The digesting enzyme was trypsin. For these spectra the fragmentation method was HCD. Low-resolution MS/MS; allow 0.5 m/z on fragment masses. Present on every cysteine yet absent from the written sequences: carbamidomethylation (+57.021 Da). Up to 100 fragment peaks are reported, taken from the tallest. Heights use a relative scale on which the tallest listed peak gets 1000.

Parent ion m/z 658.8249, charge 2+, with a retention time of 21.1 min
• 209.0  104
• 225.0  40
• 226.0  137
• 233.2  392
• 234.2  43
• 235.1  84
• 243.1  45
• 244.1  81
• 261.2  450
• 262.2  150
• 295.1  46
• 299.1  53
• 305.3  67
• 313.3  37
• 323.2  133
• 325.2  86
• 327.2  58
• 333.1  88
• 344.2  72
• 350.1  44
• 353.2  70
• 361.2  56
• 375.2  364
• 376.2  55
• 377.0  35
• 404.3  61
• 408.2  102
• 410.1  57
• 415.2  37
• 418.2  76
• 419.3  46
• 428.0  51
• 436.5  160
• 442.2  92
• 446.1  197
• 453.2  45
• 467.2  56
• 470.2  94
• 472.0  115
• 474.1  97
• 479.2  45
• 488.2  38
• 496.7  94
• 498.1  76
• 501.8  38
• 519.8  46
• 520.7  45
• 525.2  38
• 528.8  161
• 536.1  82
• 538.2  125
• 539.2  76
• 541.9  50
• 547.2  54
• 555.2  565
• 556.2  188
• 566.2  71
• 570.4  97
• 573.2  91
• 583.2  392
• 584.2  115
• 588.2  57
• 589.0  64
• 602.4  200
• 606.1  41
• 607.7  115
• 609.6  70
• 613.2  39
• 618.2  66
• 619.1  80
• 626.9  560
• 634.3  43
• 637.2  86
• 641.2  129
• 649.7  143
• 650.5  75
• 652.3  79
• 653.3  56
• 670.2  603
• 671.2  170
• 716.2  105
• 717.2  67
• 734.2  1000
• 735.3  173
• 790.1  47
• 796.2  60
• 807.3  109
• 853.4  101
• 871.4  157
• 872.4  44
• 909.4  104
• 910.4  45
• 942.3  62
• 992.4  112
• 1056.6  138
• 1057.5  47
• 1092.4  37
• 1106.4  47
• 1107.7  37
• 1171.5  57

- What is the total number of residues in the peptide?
  The peptide is 12 residues long.

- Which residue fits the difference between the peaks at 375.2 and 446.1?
  Difference 70.9, in line with alanine (A) (residue mass 71.0).

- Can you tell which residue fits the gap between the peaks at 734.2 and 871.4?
  Gap 137.2: histidine (H), residue mass 137.1.

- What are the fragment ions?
  y3+ +M[+15.9949]NK	408.2
y4+ +A	479.2
y5+ +G	536.1
y6+ +T	637.2
y7+ +P	734.2
y8+ +H	871.4
y8++	436.5
y9++ +A	472.0
y11++ +FN	602.4
b3+ +LFN	375.2
b4+ +A	446.1
b5+ +H	583.2
b9+	909.4
y8-H2O+	853.4
b5-NH3+	566.2
a2+	233.2
a4+	418.2
y2-NH3+ or b2-NH3+	244.1
y2+ or b2+	261.2
y10++ or b10++	528.8
y10+ or b10+	1056.6
precursor-H2O++	649.7
b3+ M+1	376.2
b5+ M+1	584.2
y7+ M+1	735.3
y8+ M+1	872.4
b9+ M+1	910.4

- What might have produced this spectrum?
  1. LFNAHPTGAM[+15.9949]NK: probable
2. LFNAHPTGSMNK: outside chance